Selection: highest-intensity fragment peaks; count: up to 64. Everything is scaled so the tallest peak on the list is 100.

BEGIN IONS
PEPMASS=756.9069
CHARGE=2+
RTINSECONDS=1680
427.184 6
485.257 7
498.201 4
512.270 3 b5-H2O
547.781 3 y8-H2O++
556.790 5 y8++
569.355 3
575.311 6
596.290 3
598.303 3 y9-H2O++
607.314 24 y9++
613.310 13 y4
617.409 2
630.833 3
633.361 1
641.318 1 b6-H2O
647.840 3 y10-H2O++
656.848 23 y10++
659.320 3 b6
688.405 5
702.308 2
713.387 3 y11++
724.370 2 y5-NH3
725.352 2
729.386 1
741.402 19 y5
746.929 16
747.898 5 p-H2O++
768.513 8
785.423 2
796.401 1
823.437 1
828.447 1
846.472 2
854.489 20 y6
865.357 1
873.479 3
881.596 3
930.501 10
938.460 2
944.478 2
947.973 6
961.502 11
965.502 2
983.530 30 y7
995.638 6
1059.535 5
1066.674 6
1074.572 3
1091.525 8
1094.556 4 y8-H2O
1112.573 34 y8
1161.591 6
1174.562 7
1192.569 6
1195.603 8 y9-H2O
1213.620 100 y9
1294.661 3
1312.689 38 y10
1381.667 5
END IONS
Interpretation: SLVTEELKQYFR (99%)
Modified residues: none
Theoretical neutral mass: 1511.7984 Da
Error: +0.6 ppm
Share of listed intensity explained: 67%
Backbone bonds with an ion: 8 of 11
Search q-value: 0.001

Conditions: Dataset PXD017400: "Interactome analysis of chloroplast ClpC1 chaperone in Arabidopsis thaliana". The sample comes from Arabidopsis thaliana. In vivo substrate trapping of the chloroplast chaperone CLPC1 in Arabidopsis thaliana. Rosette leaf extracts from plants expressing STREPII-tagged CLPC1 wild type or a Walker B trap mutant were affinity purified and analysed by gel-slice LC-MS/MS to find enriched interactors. Strep-Tactin XT affinity purification, SDS-PAGE, 6 gel slices per lane, in-gel trypsin digestion, nanoLC C18 100 min gradient, Q Exactive data-dependent MS/MS. The sample: material: rosette leaf, StrepTactin affinity eluate. Proteins were cut into peptides with trypsin. Instrument for these spectra: Q Exactive.